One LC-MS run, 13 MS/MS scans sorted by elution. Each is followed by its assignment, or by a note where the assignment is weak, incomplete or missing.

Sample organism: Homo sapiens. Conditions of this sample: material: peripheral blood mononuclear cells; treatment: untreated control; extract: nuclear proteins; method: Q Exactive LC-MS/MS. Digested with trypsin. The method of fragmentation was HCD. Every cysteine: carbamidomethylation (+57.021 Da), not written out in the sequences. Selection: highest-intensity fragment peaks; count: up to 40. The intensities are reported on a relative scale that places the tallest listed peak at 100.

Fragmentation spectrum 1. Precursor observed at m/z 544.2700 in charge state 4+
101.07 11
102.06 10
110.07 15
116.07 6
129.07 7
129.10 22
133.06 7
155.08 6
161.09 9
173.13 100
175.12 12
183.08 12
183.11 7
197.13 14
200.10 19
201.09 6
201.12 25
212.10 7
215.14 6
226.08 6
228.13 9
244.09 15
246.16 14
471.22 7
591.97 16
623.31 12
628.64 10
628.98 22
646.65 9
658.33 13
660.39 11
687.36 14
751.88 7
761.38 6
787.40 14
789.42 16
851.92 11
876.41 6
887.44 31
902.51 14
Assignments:
  101.07 Q immonium
  102.06 E immonium
  173.13 a2
  175.12 y1
  183.11 b2-H2O
  201.09 AQ(+0.98) internal
  201.12 b2
  246.16 y2
  591.97 y15+++
  623.31 y10++
  687.36 y11++
  751.88 y12++
  787.40 y13++
  851.92 y14++
  887.44 y15++
Candidate peptides:
1. SLAQ(+0.98)AEAEKQKEEAEREAR: leaning, 70%
2. SLAQAEAEKQKEEAEREAR picked at isotope +1: doubtful, 20%
Deamidation and a 13C precursor both add about 1 Da.
Source protein: Plectin (PLEC, Q15149)

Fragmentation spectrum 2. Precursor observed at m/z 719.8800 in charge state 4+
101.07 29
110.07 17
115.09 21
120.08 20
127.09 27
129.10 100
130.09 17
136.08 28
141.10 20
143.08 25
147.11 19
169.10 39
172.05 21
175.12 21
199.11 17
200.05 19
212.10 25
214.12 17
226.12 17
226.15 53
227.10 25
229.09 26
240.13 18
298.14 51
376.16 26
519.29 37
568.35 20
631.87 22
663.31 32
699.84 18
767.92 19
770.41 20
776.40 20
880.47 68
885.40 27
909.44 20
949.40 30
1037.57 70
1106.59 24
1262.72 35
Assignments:
  101.07 Q immonium
  115.09 a2
  143.08 b2
  175.12 y1
  212.10 PGG internal
  214.12 b3
  240.13 AAP internal
  298.14 PAE internal
  519.29 y10++
  568.35 y5
  631.87 y12++
  770.41 y23+++
  880.47 y17++
  1037.57 y10
  1106.59 y22++
  1262.72 y12
Candidate peptides:
1. AAAPAEGPPGGIQPEAAEPKPTAEAPKAPR: fairly confident, 90%
Explained intensity: 44%
Source protein: Ankyrin repeat domain-containing protein 11 (ANKRD11, Q6UB99)

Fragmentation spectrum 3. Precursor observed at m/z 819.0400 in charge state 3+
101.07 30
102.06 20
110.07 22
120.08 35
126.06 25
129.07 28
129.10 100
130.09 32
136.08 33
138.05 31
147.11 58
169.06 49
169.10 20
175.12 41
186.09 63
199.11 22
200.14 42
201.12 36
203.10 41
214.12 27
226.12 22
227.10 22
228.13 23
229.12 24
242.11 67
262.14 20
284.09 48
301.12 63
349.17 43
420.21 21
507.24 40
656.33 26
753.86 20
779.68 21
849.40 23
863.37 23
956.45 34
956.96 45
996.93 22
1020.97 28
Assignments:
  101.07 Q immonium
  102.06 E immonium
  129.10 y1-H2O
  130.09 y1-NH3
  136.08 Y immonium
  147.11 y1
  169.06 b2-NH3
  186.09 b2
  201.12 DI-CO internal
  214.12 NV internal
  229.12 DI internal
  262.14 y2
  284.09 b3-NH3
  301.12 b3
  349.17 y3
  420.21 y4
  507.24 y5
  753.86 y14++
  849.40 y8
  956.45 y17++
  956.96 y17++ M+1
  1020.97 y18++
Candidate peptides:
1. GQDIEYIEIRSDADENVSASDK picked at isotope +1: fairly confident, 90%
Explained intensity: 62%
Source protein: DNA repair protein RAD50 (RAD50, Q92878)

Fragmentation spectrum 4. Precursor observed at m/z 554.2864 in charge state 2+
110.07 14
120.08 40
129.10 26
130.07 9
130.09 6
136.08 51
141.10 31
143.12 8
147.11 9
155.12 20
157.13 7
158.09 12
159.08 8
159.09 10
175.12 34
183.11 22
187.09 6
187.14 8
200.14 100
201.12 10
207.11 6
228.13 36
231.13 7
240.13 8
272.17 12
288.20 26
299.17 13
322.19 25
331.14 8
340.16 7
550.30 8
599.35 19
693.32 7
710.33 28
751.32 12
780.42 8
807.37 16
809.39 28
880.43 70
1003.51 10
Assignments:
  120.08 F immonium
  158.09 y1-NH3
  175.12 y1
  200.14 a2
  228.13 b2
  299.17 b3
  322.19 y2
  331.14 AVC internal
  550.30 y4
  710.33 y5
  809.39 y6
  880.43 y7
Candidate peptides:
1. NIAVCVEFR: confident, 99%
Explained intensity: 51%
Source protein: Dedicator of cytokinesis protein 11 (DOCK11, Q5JSL3)

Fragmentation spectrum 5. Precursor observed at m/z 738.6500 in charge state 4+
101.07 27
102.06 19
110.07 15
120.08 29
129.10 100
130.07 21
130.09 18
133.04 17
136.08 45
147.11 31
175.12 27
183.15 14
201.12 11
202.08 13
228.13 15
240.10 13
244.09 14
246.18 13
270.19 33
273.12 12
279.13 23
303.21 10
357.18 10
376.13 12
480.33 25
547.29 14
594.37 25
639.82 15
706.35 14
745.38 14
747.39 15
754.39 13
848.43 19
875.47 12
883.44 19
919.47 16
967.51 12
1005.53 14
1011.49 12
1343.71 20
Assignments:
  101.07 Q immonium
  102.06 E immonium
  129.10 y1-H2O
  130.09 y1-NH3
  133.04 C(cam) immonium
  147.11 y1
  175.12 b3-H2O++
  270.19 b2
  480.33 b4
  594.37 b5
  747.39 y6
  848.43 y7
  883.44 b7
  919.47 y8
  1011.49 b8
  1343.71 y12
Candidate peptides:
1. RIPINCEQQINLKPIDVATDEIKDK picked at isotope +1: leaning, 80%
2. RIPINCEQQIN(+0.98)LKPIDVATDEIKDK: doubtful, 5%
Deamidation and a 13C precursor both add about 1 Da.
Source protein: Dedicator of cytokinesis protein 11 (DOCK11, Q5JSL3)

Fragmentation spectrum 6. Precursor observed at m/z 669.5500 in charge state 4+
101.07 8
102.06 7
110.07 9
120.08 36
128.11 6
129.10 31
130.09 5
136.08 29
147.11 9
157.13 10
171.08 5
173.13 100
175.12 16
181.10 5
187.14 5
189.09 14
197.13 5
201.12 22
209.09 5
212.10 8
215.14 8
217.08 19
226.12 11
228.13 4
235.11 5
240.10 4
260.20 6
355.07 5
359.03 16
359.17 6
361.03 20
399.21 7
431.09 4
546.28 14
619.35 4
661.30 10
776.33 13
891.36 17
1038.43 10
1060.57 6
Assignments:
  102.06 E immonium
  110.07 H immonium
  120.08 F immonium
  136.08 Y immonium
  173.13 a2
  175.12 y1
  189.09 SE-CO internal
  201.12 b2
  212.10 PN internal
  217.08 SE internal
  228.13 IN internal
  235.11 FS internal
  359.17 PNF internal
  399.21 y3
  546.28 y4
  661.30 y5
  776.33 y6
  891.36 y7
  1038.43 y8
Candidate peptides:
1. SLSEINKPNFYNNDFDDDFSHR picked at isotope +1: leaning, 65%
2. SLSEIN(+0.98)KPNFYNNDFDDDFSHR: doubtful, 5%
3. SLSEINKPN(+0.98)FYNNDFDDDFSHR: doubtful, 5%
4. SLSEINKPNFYN(+0.98)NDFDDDFSHR: doubtful, 5%
Source protein: Deoxynucleotidyltransferase terminal-interacting protein 2 (DNTTIP2, Q5QJE6)

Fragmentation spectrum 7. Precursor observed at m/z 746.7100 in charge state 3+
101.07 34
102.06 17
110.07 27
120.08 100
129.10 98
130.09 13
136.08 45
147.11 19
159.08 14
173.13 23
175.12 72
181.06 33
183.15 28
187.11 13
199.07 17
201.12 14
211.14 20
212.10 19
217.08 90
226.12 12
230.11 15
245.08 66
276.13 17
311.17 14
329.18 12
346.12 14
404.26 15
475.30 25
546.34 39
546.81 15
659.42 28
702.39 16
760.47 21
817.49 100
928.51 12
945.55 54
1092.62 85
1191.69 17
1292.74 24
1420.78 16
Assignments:
  101.07 Q immonium
  102.06 E immonium
  120.08 F immonium
  159.08 TG internal
  173.13 TV-CO internal
  175.12 y1
  187.11 SV internal
  201.12 TV internal
  212.10 QT-H2O internal
  217.08 a2
  230.11 QT internal
  245.08 b2
  276.13 FQ internal
  311.17 VQT-H2O internal
  329.18 VQT internal
  346.12 b3
  404.26 y3
  475.30 y4
  546.34 y5
  546.81 y10++
  659.42 y6
  702.39 y13-NH3++
  760.47 y7
  817.49 y8
  928.51 y9-NH3
  945.55 y9
  1092.62 y10
  1191.69 y11
  1292.74 y12
Candidate peptides:
1. DETGNNSVQTVFQGTLAATKR picked at isotope +1: fairly confident, 85%
Explained intensity: 75%
Source protein: E3 ubiquitin-protein ligase RNF213 (RNF213, Q63HN8)

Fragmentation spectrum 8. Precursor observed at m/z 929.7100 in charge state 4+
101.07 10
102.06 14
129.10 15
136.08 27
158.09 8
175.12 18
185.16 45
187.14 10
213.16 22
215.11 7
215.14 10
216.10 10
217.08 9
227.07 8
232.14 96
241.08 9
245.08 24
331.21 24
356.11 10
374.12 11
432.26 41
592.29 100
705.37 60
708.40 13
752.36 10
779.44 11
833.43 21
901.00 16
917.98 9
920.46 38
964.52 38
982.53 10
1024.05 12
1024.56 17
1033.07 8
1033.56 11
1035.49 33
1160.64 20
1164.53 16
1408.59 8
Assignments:
  101.07 Q immonium
  102.06 E immonium
  136.08 Y immonium
  158.09 y1-NH3
  175.12 y1
  185.16 a2
  187.14 TI-CO internal
  213.16 b2
  215.11 y2-NH3
  215.14 TI internal
  216.10 SQ internal
  217.08 ED-CO internal
  227.07 ED-H2O internal
  232.14 y2
  245.08 ED internal
  331.21 y3
  356.11 EDE-H2O internal
  374.12 EDE internal
  432.26 y4
  592.29 y5
  705.37 y6
  708.40 b7
  779.44 b8
  833.43 y7
  901.00 b18++
  920.46 y8
  964.52 b10
  982.53 b19++
  1024.05 b20-H2O++
  1024.56 b20-NH3++
  1033.07 b20++
  1035.49 y9
  1160.64 b12
  1164.53 y10
  1408.59 y12
Candidate peptides:
1. VLSGTIHAGQPVKVLGENYTLEDEEDSQICTVGR picked at isotope +1: fairly confident, 85%
Explained intensity: 94%
Source protein: 116 kDa U5 small nuclear ribonucleoprotein component (EFTUD2, Q15029)

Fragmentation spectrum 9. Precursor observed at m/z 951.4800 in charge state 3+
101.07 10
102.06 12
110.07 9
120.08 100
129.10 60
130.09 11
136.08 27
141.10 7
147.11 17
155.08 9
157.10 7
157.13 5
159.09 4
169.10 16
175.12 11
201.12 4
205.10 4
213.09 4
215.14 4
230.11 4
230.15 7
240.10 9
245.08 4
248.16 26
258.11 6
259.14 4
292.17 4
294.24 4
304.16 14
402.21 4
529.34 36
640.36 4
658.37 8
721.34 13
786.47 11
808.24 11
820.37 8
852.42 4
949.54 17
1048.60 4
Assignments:
  101.07 Q immonium
  102.06 E immonium
  120.08 F immonium
  129.10 a2
  130.09 y1-NH3
  136.08 Y immonium
  141.10 PA-CO internal
  147.11 y1
  157.10 b2
  169.10 PA internal
  205.10 GF internal
  215.14 IT internal
  230.11 EQ-CO internal
  230.15 y2-H2O
  240.10 EQ-H2O internal
  245.08 DE internal
  248.16 y2
  258.11 EQ internal
  292.17 YK internal
  304.16 b3
  529.34 y5
  640.36 y6-H2O
  658.37 y6
  786.47 y7
  820.37 b15-NH3++
  949.54 y8
  1048.60 y9
Candidate peptides:
1. VGFFGSKFGDLDEQEFVYKEPAITK picked at isotope +1: fairly confident, 90%
Explained intensity: 84%
Source protein: Dedicator of cytokinesis protein 8 (DOCK8, Q8NF50)

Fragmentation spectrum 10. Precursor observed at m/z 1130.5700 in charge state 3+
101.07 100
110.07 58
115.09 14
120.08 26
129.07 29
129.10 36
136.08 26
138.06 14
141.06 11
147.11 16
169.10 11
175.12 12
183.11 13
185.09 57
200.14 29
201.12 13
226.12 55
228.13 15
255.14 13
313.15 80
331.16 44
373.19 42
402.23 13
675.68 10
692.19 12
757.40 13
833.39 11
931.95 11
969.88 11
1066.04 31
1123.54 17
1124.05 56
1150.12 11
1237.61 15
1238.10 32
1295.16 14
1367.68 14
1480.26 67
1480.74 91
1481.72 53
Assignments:
  101.07 Q immonium
  120.08 F immonium
  175.12 y1
  185.09 b2-H2O
  255.14 y2-NH3
  313.15 b3-H2O
  331.16 b3
  373.19 PQF internal
  757.40 y13++
  1066.04 y18++
  1123.54 y19++
  1124.05 y19++ M+1
  1237.61 y21++
  1367.68 y23++
  1480.26 y25++
Candidate peptides:
1. TTQVPQFILDDFIQNDRAAECNIVVTQPR picked at isotope +1: fairly confident, 85%
Explained intensity: 49%
Source protein: ATP-dependent RNA helicase A (DHX9, Q08211)

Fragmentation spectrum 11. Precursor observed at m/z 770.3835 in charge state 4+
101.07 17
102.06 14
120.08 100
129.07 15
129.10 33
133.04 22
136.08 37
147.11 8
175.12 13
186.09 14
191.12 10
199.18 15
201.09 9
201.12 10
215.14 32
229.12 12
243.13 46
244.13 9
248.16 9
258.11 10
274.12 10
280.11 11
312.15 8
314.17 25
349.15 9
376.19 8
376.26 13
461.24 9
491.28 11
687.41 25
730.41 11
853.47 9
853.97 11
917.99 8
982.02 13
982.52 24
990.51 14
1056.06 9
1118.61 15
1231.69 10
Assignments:
  101.07 Q immonium
  102.06 E immonium
  120.08 F immonium
  129.07 GA internal
  129.10 y1-H2O
  133.04 C(cam) immonium
  136.08 Y immonium
  147.11 y1
  186.09 GQ internal
  201.09 EA internal
  201.12 VE-CO internal
  215.14 a2
  229.12 VE internal
  243.13 b2
  248.16 y2
  258.11 GAE internal
  312.15 PVD internal
  314.17 b3
  349.15 YGQ internal
  376.19 EFV internal
  376.26 y3
  461.24 b4
  491.28 y4
  687.41 y6
  730.41 y13++
  853.47 y15++
  853.97 y15++ M+1
  917.99 y16++
  982.02 y18++
  982.52 y18++ M+1
  990.51 y9
  1118.61 y10
  1231.69 y11
Candidate peptides:
1. LEAFYGQCFGAEFVEVIKDSTPVDKTK: confident, 99%
Explained intensity: 89%
Source protein: Dedicator of cytokinesis protein 8 (DOCK8, Q8NF50)

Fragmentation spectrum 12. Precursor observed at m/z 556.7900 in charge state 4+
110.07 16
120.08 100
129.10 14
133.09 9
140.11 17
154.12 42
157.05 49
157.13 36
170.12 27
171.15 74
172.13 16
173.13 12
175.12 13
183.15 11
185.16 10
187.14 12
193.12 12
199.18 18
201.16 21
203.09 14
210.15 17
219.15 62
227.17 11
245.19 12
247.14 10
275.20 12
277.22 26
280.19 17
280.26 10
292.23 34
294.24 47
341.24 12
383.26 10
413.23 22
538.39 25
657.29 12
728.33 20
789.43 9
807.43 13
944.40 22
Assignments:
  110.07 H immonium
  120.08 F immonium
  175.12 y1
  219.15 a2
  247.14 b2
  413.23 y3
  657.29 y5
  728.33 y6
  944.40 y8
Candidate peptides:
1. FVLLDHLQSILSEAEDHTR picked at isotope +1: fairly confident, 90%
Explained intensity: 30%
Source protein: Nesprin-1 (SYNE1, Q8NF91)

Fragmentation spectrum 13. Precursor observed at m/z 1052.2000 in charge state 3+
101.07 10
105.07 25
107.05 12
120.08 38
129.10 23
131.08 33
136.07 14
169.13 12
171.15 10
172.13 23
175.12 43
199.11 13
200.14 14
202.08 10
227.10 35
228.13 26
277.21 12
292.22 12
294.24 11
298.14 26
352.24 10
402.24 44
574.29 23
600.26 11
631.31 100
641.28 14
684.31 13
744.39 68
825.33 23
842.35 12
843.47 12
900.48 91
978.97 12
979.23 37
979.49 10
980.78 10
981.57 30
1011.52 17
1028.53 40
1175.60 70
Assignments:
  101.07 Q immonium
  120.08 F immonium
  175.12 y1
  199.11 PE-CO internal
  200.14 LN-CO internal
  202.08 b2
  227.10 PE internal
  228.13 LN internal
  298.14 PEA internal
  402.24 y3
  574.29 y5
  600.26 b6
  631.31 y6
  641.28 PEATNQ internal
  744.39 y7
  825.33 b8-NH3
  842.35 b8
  843.47 y8
  900.48 y9
  1011.52 y10-NH3
  1028.53 y10
  1175.60 y11
Candidate peptides:
1. SNPEATNQPVTEQEILNIFQGVIGGDNIR picked at isotope +1: fairly confident, 90%
Explained intensity: 70%
Source protein: Integrator complex subunit 2 (INTS2, Q9H0H0)